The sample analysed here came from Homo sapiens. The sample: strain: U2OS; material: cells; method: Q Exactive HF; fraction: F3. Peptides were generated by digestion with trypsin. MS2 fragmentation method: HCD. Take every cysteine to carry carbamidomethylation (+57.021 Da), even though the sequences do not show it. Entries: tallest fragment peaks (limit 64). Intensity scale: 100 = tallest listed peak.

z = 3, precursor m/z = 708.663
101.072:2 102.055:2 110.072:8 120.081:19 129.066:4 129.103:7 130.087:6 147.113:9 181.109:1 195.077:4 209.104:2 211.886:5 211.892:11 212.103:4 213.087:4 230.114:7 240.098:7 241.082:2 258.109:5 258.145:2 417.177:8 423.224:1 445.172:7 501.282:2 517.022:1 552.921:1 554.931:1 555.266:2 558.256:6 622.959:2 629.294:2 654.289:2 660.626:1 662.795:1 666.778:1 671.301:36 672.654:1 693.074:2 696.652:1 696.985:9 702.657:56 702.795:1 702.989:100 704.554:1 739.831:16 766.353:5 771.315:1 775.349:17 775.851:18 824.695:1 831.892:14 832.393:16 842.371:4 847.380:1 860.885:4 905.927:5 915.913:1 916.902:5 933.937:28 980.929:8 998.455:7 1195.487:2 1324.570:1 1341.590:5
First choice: QEGFLAHPSRTEGCMFEK
ID confidence: 99%
Calculated monoisotopic mass: 2122.9564 Da
Explained intensity: 83%
Protein match: ETS translocation variant 1 (ETV1, P50549)
Residues: 279-296
Taxon: Homo sapiens
Precursor neutral mass: 2122.967 Da
Ions assigned:
147.113	y1
423.224	y3
771.315	y6
1341.590	y11
671.301	y11^2
739.831	y12^2
775.349	y13^2
831.892	y14^2
933.937	y16^2
622.959	y16^3
998.455	y17^2
258.109	b2
129.103	y1-18
130.087	y1-17
258.145	y2-18
1324.570	y11-17
240.098	b2-18
241.082	b2-17
445.172	b4-17
558.256	b5-17
629.294	b6-17
766.353	b7-17
842.371	b15-18^2
915.913	b16-18^2
980.929	b17-17^2
101.072	a1
230.114	a2
702.657	precursor-18^3
702.989	precursor-17^3
181.109	internal AH-28
209.104	internal AH
102.055	immonium E
110.072	immonium H
120.081	immonium F
775.851	y13^2+i
832.393	y14^2+i